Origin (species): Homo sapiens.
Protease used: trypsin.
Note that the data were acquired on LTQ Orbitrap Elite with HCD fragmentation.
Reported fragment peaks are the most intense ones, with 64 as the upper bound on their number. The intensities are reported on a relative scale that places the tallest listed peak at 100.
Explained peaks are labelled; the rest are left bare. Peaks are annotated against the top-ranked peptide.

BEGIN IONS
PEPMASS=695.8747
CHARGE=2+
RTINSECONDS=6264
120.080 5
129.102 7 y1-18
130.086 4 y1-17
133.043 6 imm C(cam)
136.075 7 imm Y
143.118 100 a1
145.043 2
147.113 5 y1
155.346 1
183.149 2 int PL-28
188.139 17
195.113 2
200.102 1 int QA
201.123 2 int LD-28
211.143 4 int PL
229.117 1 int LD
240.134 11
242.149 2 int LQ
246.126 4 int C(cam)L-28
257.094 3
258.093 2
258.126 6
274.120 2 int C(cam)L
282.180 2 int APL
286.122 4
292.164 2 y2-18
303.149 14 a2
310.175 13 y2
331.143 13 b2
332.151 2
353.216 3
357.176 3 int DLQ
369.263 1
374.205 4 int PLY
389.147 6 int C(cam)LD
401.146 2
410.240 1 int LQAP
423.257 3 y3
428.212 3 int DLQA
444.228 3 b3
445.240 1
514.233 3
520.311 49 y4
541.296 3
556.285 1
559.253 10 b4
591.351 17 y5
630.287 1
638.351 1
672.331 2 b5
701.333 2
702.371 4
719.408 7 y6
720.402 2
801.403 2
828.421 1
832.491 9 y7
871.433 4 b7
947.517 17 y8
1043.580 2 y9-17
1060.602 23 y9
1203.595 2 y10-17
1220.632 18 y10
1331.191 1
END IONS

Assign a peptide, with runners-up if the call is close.
(cam)-IC(cam)LDLQAPLYK, probability 0.85